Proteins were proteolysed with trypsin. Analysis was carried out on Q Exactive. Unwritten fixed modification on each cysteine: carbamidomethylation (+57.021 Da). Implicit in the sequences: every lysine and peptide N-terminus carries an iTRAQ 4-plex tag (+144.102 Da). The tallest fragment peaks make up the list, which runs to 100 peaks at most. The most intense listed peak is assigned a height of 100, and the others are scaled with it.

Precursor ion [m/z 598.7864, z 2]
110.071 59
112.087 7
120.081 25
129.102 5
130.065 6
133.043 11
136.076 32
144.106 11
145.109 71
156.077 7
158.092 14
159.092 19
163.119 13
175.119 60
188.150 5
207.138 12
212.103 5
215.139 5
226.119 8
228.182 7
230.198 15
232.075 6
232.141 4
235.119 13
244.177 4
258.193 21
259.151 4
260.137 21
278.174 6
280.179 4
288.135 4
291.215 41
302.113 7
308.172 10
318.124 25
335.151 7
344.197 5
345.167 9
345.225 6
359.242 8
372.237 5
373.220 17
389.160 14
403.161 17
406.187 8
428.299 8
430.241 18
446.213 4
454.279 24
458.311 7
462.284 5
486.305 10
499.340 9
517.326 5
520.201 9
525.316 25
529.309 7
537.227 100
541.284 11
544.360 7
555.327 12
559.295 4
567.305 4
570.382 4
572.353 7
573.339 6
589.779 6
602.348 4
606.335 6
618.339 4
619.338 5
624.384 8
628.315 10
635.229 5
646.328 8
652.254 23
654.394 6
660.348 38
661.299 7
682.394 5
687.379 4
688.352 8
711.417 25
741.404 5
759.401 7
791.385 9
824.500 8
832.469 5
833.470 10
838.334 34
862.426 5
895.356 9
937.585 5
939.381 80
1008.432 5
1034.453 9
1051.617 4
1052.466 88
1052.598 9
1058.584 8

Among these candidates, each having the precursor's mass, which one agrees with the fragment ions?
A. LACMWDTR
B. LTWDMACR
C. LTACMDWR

Answer: B, LTWDMACR. Matched fragment ions of the b and y series: 3 for A, 12 for B and 5 for C.

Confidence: 0.99
Assignments: 175.119: y1 +R; 335.151: y2 +C; 406.187: y3 +A; 537.227: y4 +M; 652.254: y5 +D; 838.334: y6 +W; 939.381: y7 +T; 258.193: b1 +L; 359.242: b2 +T; 660.348: b4 +WD; 791.385: b5 +M; 862.426: b6 +A; 158.092: y1-17; 318.124: y2-17; 389.160: y3-17; 520.201: y4-17; 635.229: y5-17; 230.198: a1; 517.326: a3; 589.779: p-18^2+; 403.161: int(TWD); 112.087: imm R-17; 133.043: imm C(cam); 159.092: imm W; 145.109: whole tag